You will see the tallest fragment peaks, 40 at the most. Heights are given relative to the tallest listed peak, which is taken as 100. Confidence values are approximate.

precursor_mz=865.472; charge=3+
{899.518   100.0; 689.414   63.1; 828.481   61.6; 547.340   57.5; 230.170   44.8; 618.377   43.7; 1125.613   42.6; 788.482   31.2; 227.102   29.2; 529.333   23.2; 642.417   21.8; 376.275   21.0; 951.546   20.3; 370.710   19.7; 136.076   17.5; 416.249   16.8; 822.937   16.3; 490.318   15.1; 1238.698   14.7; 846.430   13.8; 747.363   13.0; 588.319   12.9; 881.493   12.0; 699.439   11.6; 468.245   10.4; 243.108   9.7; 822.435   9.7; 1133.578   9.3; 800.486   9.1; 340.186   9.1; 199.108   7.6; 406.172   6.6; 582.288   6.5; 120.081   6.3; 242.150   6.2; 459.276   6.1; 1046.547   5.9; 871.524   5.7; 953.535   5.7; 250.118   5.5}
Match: (+229.16)-WILGEAPEIQNYYVAAGNK(+229.16) - 0.99
Modifications: a TMT 6/10/11-plex tag on the N-terminus and a TMT 6/10/11-plex tag on K19
Calculated mass: 2593.3946 Da
Share of listed intensity explained: 84%
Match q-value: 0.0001
Measured neutral mass: 2593.394 Da
Fragment ions: 136.076 is Y immonium, 199.108 is internal PE-28, 227.102 is internal PE, 230.170 is cleaved tag, 242.150 is internal IQ, 243.108 is internal QN, 340.186 is internal PEI, 376.275 is y1, 406.172 is internal QNY, 416.249 is b1, 468.245 is internal PEIQ, 490.318 is y2, 529.333 is b2, 547.340 is y3, 582.288 is internal PEIQN, 618.377 is y4, 642.417 is b3, 689.414 is y5, 699.439 is b4, 788.482 is y6, 800.486 is a5, 828.481 is b5, 871.524 is a6, 899.518 is b6, 951.546 is y7, 1125.613 is b8, 1238.698 is b9

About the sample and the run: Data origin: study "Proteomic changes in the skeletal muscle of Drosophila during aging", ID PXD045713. In terms of species, the sample is from Drosophila melanogaster. Sample details: run type: fraction series; strain: w1118; material: thorax (skeletal muscle), male; mixed conditions: age 1 week and 8 weeks; fraction: 6. Digestion enzyme: trypsin. Recorded with HCD fragmentation (instrument: Orbitrap Fusion).